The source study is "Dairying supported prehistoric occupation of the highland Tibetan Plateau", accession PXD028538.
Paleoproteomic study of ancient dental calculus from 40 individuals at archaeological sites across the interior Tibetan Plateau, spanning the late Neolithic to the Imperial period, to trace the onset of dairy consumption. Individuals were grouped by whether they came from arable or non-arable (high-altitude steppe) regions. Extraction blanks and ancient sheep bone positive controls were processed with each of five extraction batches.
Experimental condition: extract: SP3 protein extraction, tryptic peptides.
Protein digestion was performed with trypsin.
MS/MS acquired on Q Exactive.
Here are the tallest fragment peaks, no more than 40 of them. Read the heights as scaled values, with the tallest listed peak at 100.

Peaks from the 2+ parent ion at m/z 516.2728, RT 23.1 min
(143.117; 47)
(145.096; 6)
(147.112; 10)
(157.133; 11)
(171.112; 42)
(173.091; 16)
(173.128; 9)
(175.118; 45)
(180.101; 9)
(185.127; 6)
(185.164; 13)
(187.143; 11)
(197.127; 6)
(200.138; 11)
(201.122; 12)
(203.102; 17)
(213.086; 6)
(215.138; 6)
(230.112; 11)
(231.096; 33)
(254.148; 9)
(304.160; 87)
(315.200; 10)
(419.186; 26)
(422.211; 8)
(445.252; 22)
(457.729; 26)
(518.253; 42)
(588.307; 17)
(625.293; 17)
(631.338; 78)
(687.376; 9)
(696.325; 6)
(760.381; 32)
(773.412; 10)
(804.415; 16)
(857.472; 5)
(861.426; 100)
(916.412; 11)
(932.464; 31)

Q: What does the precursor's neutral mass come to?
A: With 1.00728 as the proton mass, (m/z − 1.00728) × 2 = 1030.531 Da.

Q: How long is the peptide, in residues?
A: Length: 9 residues.

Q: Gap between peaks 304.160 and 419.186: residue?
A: The gap equals 115.026 and corresponds to aspartate (D), which has a residue mass of 115.027.

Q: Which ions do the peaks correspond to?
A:
y1: 175.118
y2: 304.160
y3: 419.186
y4: 518.253
y5: 631.338
y6: 760.381
y7: 861.426
y8: 932.464
b2: 171.112
y7-18^2+: 422.211
y8-18^2+: 457.729
b3-18: 254.148
a2: 143.117
internal AT-28: 145.096
internal AT: 173.091
internal TQ[+0.9840]-28: 203.102
internal TQ[+0.9840]-18: 213.086
internal TQ[+0.9840]: 231.096

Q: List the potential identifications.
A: VATQ[+0.9840]LVDER 0.99

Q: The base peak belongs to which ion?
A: Peak at m/z 861.426, assigned y7: the last 7 residues (TQLVDER), charge 1+.

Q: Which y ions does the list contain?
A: y1, y2, y3, y4, y5, y6, y7 and y8.